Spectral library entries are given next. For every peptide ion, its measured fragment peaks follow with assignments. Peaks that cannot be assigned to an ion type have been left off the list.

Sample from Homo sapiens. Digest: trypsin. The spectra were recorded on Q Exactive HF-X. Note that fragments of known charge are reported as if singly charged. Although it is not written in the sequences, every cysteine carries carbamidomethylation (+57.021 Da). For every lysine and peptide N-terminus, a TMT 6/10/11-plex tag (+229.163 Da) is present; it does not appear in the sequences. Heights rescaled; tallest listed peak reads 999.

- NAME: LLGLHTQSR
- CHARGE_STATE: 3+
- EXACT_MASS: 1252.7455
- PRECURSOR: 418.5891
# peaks
> 101.071|14 (immonium Q)
> 110.071|999 (immonium H)
> 112.087|34 (immonium R-NH3)
> 158.093|68 (y1-NH3)
> 175.119|140 (y1)
> 202.119|15 (int. TQ-CO)
> 212.103|12 (int. TQ-H2O)
> 216.098|11 (int. QS)
> 221.104|12 (int. HT-H2O)
> 230.114|57 (int. TQ)
> 230.171|318 (tag ion)
> 239.114|32 (int. HT)
> 245.125|51 (y2-NH3)
> 251.151|14 (int. LH)
> 262.152|55 (y2)
> 315.260|122 (a1)
> 317.146|10 (int. TQS)
> 343.255|270 (b1)
> 372.200|14 (y3-H2O)
> 373.183|27 (y3-NH3)
> 428.344|30 (a2)
> 456.339|187 (b2)
> 473.248|37 (y4-H2O)
> 485.366|22 (a3)
> 491.258|362 (y4)
> 513.361|606 (b3)
> 598.450|151 (a4)
> 610.307|175 (y5-H2O)
> 626.445|164 (b4)
> 628.317|146 (y5)
> 735.509|15 (a5)
> 763.503|23 (b5)
> 798.424|27 (y7)
> 846.541|12 (b6-H2O)
> 893.498|14 (y8-H2O)
> 911.508|19 (y8)
END
Match confidence: 99%